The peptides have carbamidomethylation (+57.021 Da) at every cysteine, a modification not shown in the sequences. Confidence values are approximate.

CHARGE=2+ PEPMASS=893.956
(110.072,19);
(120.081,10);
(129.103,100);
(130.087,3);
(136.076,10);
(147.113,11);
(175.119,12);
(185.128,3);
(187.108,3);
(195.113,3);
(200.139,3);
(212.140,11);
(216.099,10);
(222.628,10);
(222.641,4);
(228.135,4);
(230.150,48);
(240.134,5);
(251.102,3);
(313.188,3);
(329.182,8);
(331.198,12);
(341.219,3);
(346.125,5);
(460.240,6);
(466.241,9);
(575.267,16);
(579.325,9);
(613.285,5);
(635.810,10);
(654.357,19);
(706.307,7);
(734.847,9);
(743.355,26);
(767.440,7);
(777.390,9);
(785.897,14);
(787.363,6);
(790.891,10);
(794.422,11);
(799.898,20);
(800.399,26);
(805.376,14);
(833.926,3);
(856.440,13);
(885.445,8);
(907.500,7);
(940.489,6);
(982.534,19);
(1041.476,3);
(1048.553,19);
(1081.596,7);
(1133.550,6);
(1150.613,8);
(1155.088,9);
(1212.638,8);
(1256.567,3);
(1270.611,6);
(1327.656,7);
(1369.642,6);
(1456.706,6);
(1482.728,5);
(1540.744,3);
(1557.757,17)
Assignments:
y6: 654.357
y7 +L: 767.440
y9 +SQ: 982.534
y10 +V: 1081.596
y11 +M: 1212.638
y12 +D: 1327.656
y13 +E: 1456.706
y14 +T: 1557.757
b2 +TK: 230.150
b3 +T: 331.198
b4 +E: 460.240
b5 +D: 575.267
b6 +M: 706.307
b7 +V: 805.376
b10 +SQL: 1133.550
b11 +H: 1270.611
b11^2+: 635.810
b13^2+ +TN: 743.355
b14^2+ +L: 799.898
b15^2+ +L: 856.440
y14-17: 1540.744
b2-18: 212.140
b3-18: 313.188
b7-18: 787.363
b13-17^2+: 734.847
b14-18^2+: 790.891
prec-17^2+: 885.445
internal VS: 187.108
internal NL-28: 200.139
internal SQ: 216.099
internal NL: 228.135
internal SQL: 329.182
internal NLL: 341.219
internal TED: 346.125
internal SQLH: 466.241
Imm-H: 110.072
b14^2+ M+1: 800.399
Candidate: TKTEDMVSQLHTNLLG (very strong)
Modified residues: none | Molecular formula: C75H127N21O27S | Monoisotopic mass: 1785.8931 Da | Intensity explained: 59% | Bonds covered: 12 of 15 | From protein: 3-oxoacyl-[acyl-carrier-protein] reductase (CBR4, Q8N4T8) | Location: 95-110 | Taxon: Homo sapiens

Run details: Origin (species): Homo sapiens. The experiment used HCD for fragmentation.